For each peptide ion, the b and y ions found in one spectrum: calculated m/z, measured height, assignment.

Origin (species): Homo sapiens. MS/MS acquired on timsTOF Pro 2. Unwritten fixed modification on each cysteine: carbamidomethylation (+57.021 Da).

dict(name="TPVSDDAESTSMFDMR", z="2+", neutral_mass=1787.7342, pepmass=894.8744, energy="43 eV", peakList=[(298.176, 99.1, "b3+"), (306.159, 73.9, "y2+"), (385.208, 11.7, "b4+"), (421.186, 100.0, "y3+"), (500.235, 82.9, "b5+"), (615.262, 52.2, "b6+"), (686.299, 19.8, "b7+"), (699.295, 45.0, "y5+"), (786.327, 88.3, "y6+"), (815.342, 71.2, "b8+"), (887.375, 45.0, "y7+"), (902.374, 62.2, "b9+"), (974.407, 47.8, "y8+"), (1174.487, 35.1, "y10+"), (1289.514, 39.6, "y11+"), (1404.541, 21.6, "y12+"), (1483.589, 35.1, "b14+"), (1491.573, 25.2, "y13+"), (1590.641, 40.6, "y14+")])

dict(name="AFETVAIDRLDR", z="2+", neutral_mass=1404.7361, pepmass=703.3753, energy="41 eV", peakList=[(348.155, 49.2, "b3+"), (559.331, 92.6, "y4+"), (619.309, 54.1, "b6+"), (674.358, 59.8, "y5+"), (787.442, 100.0, "y6+"), (858.479, 95.9, "y7+"), (957.548, 36.1, "y8+"), (1187.638, 59.8, "y10+"), (1231.632, 24.6, "b11+")])

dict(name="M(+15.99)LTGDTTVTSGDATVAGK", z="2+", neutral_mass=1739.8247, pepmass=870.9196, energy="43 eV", peakList=[(261.127, 51.8, "b2+"), (362.174, 38.1, "b3+"), (419.196, 52.5, "b4+"), (475.287, 63.3, "y5+"), (534.223, 41.0, "b5+"), (546.325, 59.7, "y6+"), (635.271, 66.2, "b6+"), (718.373, 51.1, "y8+"), (736.318, 73.4, "b7+"), (805.405, 100.0, "y9+"), (835.387, 47.5, "b8+"), (906.453, 48.2, "y10+"), (936.434, 71.2, "b9+"), (1005.521, 43.2, "y11+"), (1023.466, 61.9, "b10+"), (1106.569, 79.8, "y12+"), (1207.616, 46.8, "y13+"), (1379.665, 43.2, "y15+"), (1480.713, 29.5, "y16+")])

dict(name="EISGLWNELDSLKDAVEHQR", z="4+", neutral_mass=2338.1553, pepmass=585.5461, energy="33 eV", peakList=[(387.187, 47.2, "b4+"), (649.328, 100.0, "y11++"), (705.870, 37.3, "y12++"), (739.385, 55.9, "y6+"), (800.394, 52.8, "b7+"), (827.413, 50.9, "y14++"), (854.411, 44.1, "y7+"), (920.453, 44.1, "y15++")])